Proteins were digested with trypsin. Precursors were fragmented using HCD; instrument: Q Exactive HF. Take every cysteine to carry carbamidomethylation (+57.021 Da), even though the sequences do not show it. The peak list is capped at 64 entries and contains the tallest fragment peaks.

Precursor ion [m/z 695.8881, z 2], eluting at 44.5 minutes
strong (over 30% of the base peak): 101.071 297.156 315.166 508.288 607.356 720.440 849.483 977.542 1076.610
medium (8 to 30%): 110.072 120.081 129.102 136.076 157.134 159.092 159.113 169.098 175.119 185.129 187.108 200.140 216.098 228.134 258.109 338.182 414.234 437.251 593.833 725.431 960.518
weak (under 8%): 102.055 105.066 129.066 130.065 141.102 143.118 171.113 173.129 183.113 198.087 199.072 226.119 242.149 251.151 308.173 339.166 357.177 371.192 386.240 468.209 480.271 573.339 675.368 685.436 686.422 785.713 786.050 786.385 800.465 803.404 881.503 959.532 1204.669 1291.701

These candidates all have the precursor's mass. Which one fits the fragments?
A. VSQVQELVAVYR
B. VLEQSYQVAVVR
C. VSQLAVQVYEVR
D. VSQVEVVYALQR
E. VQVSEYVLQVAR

A
In terms of matched b and y ions, the counts are 14 for A, 2 for B, 6 for C, 8 for D and 6 for E.

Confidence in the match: 99%
Assignments:
ion	m/z
immonium Q	101.07
immonium E	102.06
immonium Y	136.08
internal VA-CO	143.12
a2	159.11
b2-H2O	169.10
internal VA	171.11
y1	175.12
b2	187.11
internal SQ-H2O	198.09
internal QV-CO	200.14
internal SQ	216.10
internal QV	228.13
internal QE	258.11
b3-H2O	297.16
b3	315.17
y2	338.18
internal VQE-H2O	339.17
internal VQE	357.18
internal QEL	371.19
a4	386.24
b4	414.23
y3	437.25
y8-H2O++	480.27
y4	508.29
y10-H2O++	593.83
y5	607.36
y6	720.44
y7	849.48
y8-H2O	959.53
y8-NH3	960.52
y8	977.54
y9	1076.61
y10	1204.67
y11	1291.70